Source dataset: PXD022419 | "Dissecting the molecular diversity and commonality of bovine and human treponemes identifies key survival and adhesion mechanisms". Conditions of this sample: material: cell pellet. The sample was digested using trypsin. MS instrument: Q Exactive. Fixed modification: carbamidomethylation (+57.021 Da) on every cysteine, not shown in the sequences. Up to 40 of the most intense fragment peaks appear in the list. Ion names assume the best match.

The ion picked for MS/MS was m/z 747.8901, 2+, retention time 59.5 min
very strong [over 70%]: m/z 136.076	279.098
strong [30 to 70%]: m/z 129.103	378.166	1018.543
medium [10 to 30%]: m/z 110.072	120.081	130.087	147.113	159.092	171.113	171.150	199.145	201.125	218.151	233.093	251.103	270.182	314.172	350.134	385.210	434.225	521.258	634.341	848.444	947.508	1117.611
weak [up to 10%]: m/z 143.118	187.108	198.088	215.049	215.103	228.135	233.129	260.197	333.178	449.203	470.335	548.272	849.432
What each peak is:
* 129.103 = y1-H2O
* 130.087 = y1-NH3
* 136.076 = imm(Y)
* 143.118 = internal VA-CO
* 147.113 = y1
* 171.113 = internal VA
* 171.150 = internal VV-CO
* 187.108 = internal DV-CO
* 199.145 = internal VV
* 201.125 = y2-NH3
* 215.103 = internal DV
* 218.151 = y2
* 251.103 = a2
* 270.182 = internal VVA
* 279.098 = b2
* 314.172 = internal DVV
* 333.178 = y3
* 378.166 = b3
* 385.210 = internal DVVA
* 434.225 = y4
* 521.258 = y5
* 548.272 = b5
* 634.341 = y6
* 848.444 = y8
* 947.508 = y9
* 1018.543 = y10
* 1117.611 = y11
Peptide: YDVVAVVDLSTDAK (almost certain, 99%)
Mods: none
Matched intensity: 81%
Bonds covered: 11 of 13
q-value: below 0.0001
Observed mass: 1493.766 Da